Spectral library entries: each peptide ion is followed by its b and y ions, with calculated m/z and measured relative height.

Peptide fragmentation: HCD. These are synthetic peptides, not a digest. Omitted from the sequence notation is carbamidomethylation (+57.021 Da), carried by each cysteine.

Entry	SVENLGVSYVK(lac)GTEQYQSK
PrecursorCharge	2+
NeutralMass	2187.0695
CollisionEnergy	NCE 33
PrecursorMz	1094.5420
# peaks
147.11[0.453] y1
234.14[0.875] y2
316.15[0.427] b3
430.19[0.162] b4
525.27[0.124] y4
543.28[0.110] b5
600.30[1.000] b6
699.37[0.628] b7
1489.72[0.636] y12
1588.79[0.783] y13

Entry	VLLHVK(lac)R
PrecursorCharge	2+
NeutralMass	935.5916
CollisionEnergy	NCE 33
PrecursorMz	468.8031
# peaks
175.12[0.609] y1
213.16[0.435] b2
306.18[1.000] y4^2
362.73[0.510] y5^2
375.24[0.196] y2
419.27[0.176] y6^2
463.30[0.044] b4
474.30[0.527] y3
611.36[0.861] y4
724.45[0.832] y5
837.53[0.134] y6

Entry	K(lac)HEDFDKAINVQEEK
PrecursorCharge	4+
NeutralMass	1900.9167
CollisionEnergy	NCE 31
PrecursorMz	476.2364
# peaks
147.11[0.751] y1
203.10[0.026] y3^2
267.13[0.208] y4^2
276.16[0.483] y2
324.82[0.078] b7^3
338.18[0.044] b2
348.50[0.073] b8^3
405.20[0.430] y3
424.21[0.060] b10^3
430.23[0.224] y7^2
486.72[0.562] b7^2
522.24[1.000] b8^2
533.26[0.395] y4
578.79[0.202] b9^2
632.33[0.302] y5
635.81[0.183] b10^2
685.34[0.160] b11^2
746.37[0.302] y6
749.37[0.125] b12^2
844.35[0.008] b6
972.44[0.144] b7
1043.48[0.231] b8
1156.56[0.044] b9
1270.61[0.005] b10

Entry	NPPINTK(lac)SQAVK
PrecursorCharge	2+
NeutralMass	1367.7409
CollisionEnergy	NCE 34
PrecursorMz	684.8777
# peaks
147.11[0.179] y1
212.10[0.160] b2
246.18[0.114] y2
309.16[0.105] b3
317.22[0.085] y3
417.24[0.003] y7^2
419.23[0.007] b7^2
422.24[0.067] b4
445.28[0.062] y4
462.74[0.008] b8^2
474.26[0.005] y8^2
526.77[0.004] b9^2
530.80[0.004] y9^2
532.31[0.215] y5
536.28[0.011] b5
562.29[0.003] b10^2
579.33[0.214] y10^2
627.86[0.876] y11^2
637.33[0.014] b6
732.43[0.152] y6
833.47[0.223] y7
837.45[0.017] b7
924.48[0.008] b8
947.52[0.603] y8
1052.54[0.008] b9
1060.60[0.237] y9
1123.57[0.016] b10
1157.65[1.000] y10
1222.64[0.004] b11
1254.71[0.011] y11

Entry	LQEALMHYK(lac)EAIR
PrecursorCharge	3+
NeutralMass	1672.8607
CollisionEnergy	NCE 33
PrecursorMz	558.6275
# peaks
175.12[0.351] y1
242.15[0.390] b2
288.20[0.054] y2
359.24[0.169] y3
371.19[0.061] b3
442.23[0.034] b4
488.28[0.172] y4
494.76[0.797] y7^2
560.28[0.337] y8^2
616.83[0.206] y9^2
652.34[0.318] y10^2
688.40[0.386] y5
716.87[0.502] y11^2
780.90[0.089] y12^2
851.46[1.000] y6
988.52[0.766] y7
1119.56[0.366] y8
1232.65[0.066] y9
1303.68[0.044] y10

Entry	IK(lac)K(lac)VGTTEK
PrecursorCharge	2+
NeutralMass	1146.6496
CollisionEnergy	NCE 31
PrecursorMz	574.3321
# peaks
147.11[0.353] y1
314.21[0.396] b2
377.20[0.117] y3
478.25[0.080] y4
514.32[0.231] b3
517.79[0.341] y8^2
535.27[0.308] y5
613.39[0.021] b4
634.34[0.530] y6
771.46[0.012] b6
834.46[1.000] y7
1034.57[0.200] y8

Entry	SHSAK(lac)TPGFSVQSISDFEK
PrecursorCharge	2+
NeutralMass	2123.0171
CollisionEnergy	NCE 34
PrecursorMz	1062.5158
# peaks
147.11[0.186] y1
225.10[1.000] b2
312.13[0.381] b3
383.17[0.122] b4
423.22[0.135] y3
538.25[0.167] y4
583.28[0.282] b5
625.28[0.238] y5
684.33[0.282] b6
825.40[0.151] y7
1343.65[0.146] y12
1440.70[0.471] y13
1541.75[0.120] y14

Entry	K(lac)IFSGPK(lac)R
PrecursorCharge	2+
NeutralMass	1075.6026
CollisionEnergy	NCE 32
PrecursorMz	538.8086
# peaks
175.12[0.217] y1
303.17[0.013] b5^2
314.21[0.231] b2
382.21[0.013] y6^2
461.28[0.073] b3
472.29[0.053] y3
529.31[0.192] y4
548.31[0.026] b4
616.34[0.312] y5
763.41[1.000] y6
876.49[0.127] y7
902.50[0.002] b7